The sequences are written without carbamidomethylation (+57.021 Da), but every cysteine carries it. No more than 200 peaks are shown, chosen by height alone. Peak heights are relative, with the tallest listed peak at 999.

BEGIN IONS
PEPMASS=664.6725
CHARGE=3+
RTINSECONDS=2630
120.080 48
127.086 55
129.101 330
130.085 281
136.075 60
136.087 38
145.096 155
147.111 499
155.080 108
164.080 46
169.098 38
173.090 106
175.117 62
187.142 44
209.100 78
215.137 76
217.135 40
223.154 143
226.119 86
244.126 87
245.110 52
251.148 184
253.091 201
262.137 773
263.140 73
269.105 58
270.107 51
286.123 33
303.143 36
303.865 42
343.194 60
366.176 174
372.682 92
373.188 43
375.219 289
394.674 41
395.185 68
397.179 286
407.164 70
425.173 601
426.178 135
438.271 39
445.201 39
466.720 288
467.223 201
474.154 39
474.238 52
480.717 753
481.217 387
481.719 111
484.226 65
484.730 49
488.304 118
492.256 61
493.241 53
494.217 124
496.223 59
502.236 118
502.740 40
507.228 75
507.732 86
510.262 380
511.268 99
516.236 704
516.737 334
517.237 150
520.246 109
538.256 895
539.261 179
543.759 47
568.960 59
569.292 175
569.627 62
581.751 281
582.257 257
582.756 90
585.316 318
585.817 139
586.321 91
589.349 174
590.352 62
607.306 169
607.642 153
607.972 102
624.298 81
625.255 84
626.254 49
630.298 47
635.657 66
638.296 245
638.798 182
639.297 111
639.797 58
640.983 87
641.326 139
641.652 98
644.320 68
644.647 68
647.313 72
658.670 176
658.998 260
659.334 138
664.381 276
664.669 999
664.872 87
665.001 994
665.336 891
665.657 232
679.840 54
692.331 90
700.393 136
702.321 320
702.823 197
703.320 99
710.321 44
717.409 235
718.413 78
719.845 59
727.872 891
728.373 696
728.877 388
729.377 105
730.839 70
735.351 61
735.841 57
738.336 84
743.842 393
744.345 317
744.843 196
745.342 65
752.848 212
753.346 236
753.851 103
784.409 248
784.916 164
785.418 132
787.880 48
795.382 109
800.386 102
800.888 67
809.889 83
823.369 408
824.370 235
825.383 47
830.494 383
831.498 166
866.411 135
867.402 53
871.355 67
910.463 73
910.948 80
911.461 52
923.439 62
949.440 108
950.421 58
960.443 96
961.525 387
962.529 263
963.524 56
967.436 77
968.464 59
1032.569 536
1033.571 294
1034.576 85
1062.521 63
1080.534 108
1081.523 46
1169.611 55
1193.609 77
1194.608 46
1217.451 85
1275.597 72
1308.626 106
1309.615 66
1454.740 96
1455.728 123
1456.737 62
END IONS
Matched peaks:
147.111  y1 +K
262.137  y2 +D
375.219  y3 +I
488.304  y4 +L
589.349  y5 +T
717.409  y6 +Q
830.494  y7 +I
961.525  y8 +M
1032.569  y9 +A
1169.611  y10 +H
585.316  y10++
1454.740  y13 +PGM
727.872  y13++
784.409  y14++ +I
568.960  y15+++ +H
910.463  y16++ +D
607.306  y16+++
173.090  b2 +AT
425.173  b4 +DH
538.256  b5 +I
692.331  b7 +PG
823.369  b8 +M
480.717  b9++ +H
516.236  b10++ +A
581.751  b11++ +M
1275.597  b12 +I
638.296  b12++
702.321  b13++ +Q
752.848  b14++ +T
923.439  b17++ +LID
129.101  y1-H2O
130.085  y1-NH3
244.126  y2-H2O
245.110  y2-NH3
155.080  b2-H2O
407.164  b4-H2O
520.246  b5-H2O
507.228  b10-H2O++
743.842  b14-H2O++
800.386  b15-H2O++
145.096  a2
397.179  a4
510.262  a5
658.670  parent-H2O+++
658.998  parent-NH3+++
664.669  parent+++
187.142  int TL-CO
209.100  int HA
215.137  int TL
223.154  int HI-CO
251.148  int HI
253.091  int DH
269.105  int MH
343.194  int IQT
366.176  int DHI
373.188  int MIQ
467.223  int TDHI
494.217  int PGMHA
625.255  int PGMHAM
263.140  y2 isotope
426.178  b4 isotope
481.217  b9++ isotope
481.719  b9++ 2nd isotope
507.732  b10-H2O++ isotope
511.268  a5 isotope
516.737  b10++ isotope
517.237  b10++ 2nd isotope
539.261  b5 isotope
582.257  b11++ isotope
582.756  b11++ 2nd isotope
585.817  y10++ isotope
586.321  y10++ 2nd isotope
590.352  y5 isotope
607.642  y16+++ isotope
607.972  y16+++ 2nd isotope
626.254  int PGMHAM isotope
638.798  b12++ isotope
639.297  b12++ 2nd isotope
639.797  b12++ 3rd isotope
659.334  parent-NH3+++ isotope
665.001  parent+++ isotope
665.336  parent+++ 2nd isotope
702.823  b13++ isotope
703.320  b13++ 2nd isotope
718.413  y6 isotope
728.373  y13++ isotope
728.877  y13++ 2nd isotope
729.377  y13++ 3rd isotope
744.345  b14-H2O++ isotope
744.843  b14-H2O++ 2nd isotope
745.342  b14-H2O++ 3rd isotope
753.346  b14++ isotope
753.851  b14++ 2nd isotope
784.916  y14++ isotope
785.418  y14++ 2nd isotope
800.888  b15-H2O++ isotope
824.370  b8 isotope
831.498  y7 isotope
962.529  y8 isotope
963.524  y8 2nd isotope
1033.571  y9 isotope
1034.576  y9 2nd isotope
Best candidate: ATDHIPGMHAMIQTLIDK
ID confidence: firm
Calculated monoisotopic mass: 1990.9969 Da
Precursor error: -0.6 ppm
Cleavages seen: 15 of 17
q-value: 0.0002
Order not fixed by the main ion series: A1-T2, P6-G7

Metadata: For digestion, trypsin was used. Mass spectrometer: Orbitrap Exploris 480. Fragmentation method: HCD.